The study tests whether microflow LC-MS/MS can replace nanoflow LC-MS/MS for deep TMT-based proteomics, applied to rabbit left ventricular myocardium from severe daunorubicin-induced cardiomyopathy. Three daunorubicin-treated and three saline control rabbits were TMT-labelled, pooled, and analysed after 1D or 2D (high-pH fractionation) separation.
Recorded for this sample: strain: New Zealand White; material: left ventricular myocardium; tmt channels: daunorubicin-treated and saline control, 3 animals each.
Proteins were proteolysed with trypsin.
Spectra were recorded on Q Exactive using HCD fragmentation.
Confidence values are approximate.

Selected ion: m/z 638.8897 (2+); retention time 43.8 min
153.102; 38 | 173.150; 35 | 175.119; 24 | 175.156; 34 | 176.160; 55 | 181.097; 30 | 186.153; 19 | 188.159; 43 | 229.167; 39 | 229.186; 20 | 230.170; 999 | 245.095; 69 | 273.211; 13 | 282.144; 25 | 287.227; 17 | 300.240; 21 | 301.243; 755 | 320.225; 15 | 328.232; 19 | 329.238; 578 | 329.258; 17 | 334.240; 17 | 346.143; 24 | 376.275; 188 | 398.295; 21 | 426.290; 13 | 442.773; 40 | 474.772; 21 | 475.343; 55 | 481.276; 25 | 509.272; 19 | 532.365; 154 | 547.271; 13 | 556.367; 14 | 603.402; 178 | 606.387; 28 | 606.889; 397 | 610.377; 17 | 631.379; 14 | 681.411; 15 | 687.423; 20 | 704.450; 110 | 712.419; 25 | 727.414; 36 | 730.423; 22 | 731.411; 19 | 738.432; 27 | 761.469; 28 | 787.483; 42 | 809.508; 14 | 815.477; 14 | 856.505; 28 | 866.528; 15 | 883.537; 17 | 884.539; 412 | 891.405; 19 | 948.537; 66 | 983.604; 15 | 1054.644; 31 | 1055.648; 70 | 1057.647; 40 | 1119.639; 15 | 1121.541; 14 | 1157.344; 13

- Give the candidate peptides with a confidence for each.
  (tmt)-VPM(ox)TAGVK(tmt) (confident)

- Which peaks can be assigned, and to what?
  230.17,intact tag
245.10,PM(ox) internal
301.24,a_1
329.24,b_1
346.14,PM(ox)T internal
376.28,y_1
398.30,a_2
426.29,b_2
442.77,y_7-CH4SO++
474.77,y_7++
475.34,y_2
532.37,y_3
603.40,y_4
606.89,precursor-CH4SO++
610.38,b_4-CH4SO
681.41,b_5-CH4SO
687.42,y_5-NH3
704.45,y_5
738.43,b_6-CH4SO
787.48,y_6-CH4SO
884.54,y_7-CH4SO
948.54,y_7

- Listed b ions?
  b1 and b2.

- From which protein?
  Sarcoplasmic/endoplasmic reticulum calcium ATPase 2 (ATP2A2, P20647), residues 534 to 541 (shared; other genes: 1).

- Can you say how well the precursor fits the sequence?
  The m/z calculates to 638.8886, so the error is +1.7 ppm.

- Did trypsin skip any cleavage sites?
  Zero.